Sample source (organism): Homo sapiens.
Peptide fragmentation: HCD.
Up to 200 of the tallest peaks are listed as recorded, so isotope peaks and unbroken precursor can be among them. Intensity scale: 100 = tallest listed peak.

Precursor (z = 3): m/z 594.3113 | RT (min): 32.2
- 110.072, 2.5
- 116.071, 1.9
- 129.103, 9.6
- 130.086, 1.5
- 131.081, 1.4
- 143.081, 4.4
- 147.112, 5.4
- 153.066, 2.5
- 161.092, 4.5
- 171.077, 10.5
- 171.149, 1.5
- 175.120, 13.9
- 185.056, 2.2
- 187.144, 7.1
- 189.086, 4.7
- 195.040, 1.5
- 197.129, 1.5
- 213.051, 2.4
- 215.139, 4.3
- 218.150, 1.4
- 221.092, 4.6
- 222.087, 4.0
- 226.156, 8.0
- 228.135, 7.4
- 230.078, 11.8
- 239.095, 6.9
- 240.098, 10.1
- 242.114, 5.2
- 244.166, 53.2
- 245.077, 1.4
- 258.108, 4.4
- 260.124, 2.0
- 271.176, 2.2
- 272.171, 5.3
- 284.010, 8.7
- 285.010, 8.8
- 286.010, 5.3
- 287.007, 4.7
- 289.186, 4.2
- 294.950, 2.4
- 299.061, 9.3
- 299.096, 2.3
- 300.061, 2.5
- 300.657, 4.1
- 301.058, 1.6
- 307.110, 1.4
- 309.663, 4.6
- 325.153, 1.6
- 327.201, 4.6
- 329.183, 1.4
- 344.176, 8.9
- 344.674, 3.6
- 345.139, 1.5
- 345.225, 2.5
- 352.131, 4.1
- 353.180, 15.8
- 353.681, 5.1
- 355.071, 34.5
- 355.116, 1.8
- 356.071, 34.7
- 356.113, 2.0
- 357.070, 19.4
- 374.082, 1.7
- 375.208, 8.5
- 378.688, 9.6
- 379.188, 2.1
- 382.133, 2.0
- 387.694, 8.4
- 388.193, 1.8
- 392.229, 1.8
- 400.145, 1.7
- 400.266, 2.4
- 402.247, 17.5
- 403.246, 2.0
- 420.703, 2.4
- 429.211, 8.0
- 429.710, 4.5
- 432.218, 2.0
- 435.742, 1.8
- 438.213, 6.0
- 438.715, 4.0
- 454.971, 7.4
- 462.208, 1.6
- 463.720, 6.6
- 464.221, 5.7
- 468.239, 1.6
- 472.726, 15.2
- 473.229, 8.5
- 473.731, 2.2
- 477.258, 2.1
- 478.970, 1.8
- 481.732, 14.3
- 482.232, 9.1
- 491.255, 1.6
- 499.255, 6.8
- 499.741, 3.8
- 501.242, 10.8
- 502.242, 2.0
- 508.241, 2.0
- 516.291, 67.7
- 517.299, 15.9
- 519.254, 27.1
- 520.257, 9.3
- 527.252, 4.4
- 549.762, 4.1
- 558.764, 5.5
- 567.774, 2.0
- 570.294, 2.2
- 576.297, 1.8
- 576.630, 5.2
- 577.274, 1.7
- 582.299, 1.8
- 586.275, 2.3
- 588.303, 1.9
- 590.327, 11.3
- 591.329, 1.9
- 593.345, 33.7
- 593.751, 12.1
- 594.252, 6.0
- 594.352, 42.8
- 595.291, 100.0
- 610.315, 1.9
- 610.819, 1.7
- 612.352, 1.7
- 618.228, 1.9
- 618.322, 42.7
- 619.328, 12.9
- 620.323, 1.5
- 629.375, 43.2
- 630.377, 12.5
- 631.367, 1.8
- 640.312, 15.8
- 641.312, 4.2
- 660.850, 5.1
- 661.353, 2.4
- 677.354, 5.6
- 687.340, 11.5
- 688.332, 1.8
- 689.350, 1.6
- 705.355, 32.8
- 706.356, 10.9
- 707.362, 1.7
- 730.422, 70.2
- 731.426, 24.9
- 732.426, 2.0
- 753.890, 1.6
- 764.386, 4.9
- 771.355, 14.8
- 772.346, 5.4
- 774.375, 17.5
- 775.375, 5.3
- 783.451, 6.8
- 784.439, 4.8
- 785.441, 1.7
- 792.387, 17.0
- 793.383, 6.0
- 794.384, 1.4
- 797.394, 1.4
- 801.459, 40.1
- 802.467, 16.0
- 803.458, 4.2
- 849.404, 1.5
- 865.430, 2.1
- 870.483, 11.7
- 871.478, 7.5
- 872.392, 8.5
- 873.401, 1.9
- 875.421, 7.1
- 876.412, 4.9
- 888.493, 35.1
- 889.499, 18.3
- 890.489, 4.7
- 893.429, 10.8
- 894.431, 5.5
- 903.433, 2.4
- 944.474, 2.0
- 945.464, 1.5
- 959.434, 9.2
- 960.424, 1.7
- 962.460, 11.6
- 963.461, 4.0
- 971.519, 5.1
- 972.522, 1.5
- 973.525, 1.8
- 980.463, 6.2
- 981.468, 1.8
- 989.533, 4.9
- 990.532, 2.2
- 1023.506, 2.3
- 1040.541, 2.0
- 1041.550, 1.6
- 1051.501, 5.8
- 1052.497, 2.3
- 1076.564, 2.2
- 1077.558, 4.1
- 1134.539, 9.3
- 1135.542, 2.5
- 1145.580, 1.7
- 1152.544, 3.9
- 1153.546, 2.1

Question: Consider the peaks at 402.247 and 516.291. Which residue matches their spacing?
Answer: The residue mass of asparagine (N) is 114.043, which matches the gap of 114.044.

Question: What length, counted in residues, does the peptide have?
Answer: Number of residues: 18.

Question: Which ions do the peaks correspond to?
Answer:
mz,ion
161.092,internal TS-CO
171.077,internal TS-H2O
175.120,y1
187.144,internal TI-CO
189.086,internal TS
197.129,internal TI-H2O
215.139,internal TI
228.135,internal IN
242.114,internal TSA-H2O
260.124,internal TSA
271.176,y2-NH3
300.657,b6-H2O++
309.663,b6++
329.183,internal TIN
344.176,b7-H2O++
344.674,b7-H2O++ isotope
345.225,y3
353.180,b7++
353.681,b7++ isotope
387.694,b8-H2O++
388.193,b8-H2O++ isotope
392.229,y8-H2O++
402.247,y4
403.246,y4 isotope
432.218,b4
435.742,y9-H2O++
438.213,b9-H2O++
438.715,b9-H2O++ isotope
481.732,b10-H2O++
482.232,b10-H2O++ isotope
491.255,a5
501.242,b5-H2O
502.242,b5-H2O isotope
516.291,y5
517.299,y5 isotope
519.254,b5
520.257,b5 isotope
567.774,b12-H2O++
582.299,y12++
588.303,parent-H2O+++
590.327,a6
591.329,a6 isotope
612.352,y6-NH3
618.322,b6
619.328,b6 isotope
629.375,y6
630.377,y6 isotope
677.354,a7
687.340,b7-H2O
688.332,b7-NH3
705.355,b7
706.356,b7 isotope
707.362,b7 2nd isotope
730.422,y7
731.426,y7 isotope
732.426,y7 2nd isotope
764.386,a8
774.375,b8-H2O
775.375,b8-H2O isotope
783.451,y8-H2O
784.439,y8-NH3
785.441,y8-NH3 isotope
792.387,b8
793.383,b8 isotope
794.384,b8 2nd isotope
801.459,y8
802.467,y8 isotope
870.483,y9-H2O
875.421,b9-H2O
876.412,b9-NH3
888.493,y9
889.499,y9 isotope
893.429,b9
894.431,b9 isotope
962.460,b10-H2O
963.461,b10-H2O isotope
971.519,y10-H2O
972.522,y10-H2O isotope
973.525,y10-H2O 2nd isotope
980.463,b10
981.468,b10 isotope
989.533,y10
990.532,y10 isotope
1023.506,a11
1051.501,b11
1052.497,b11 isotope
1076.564,y11
1134.539,b12-H2O
1135.542,b12-H2O isotope
1145.580,y12-H2O
1152.544,b12
1153.546,b12 isotope

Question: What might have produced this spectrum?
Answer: RTSSSVSSTSATINGGLR, probability 99%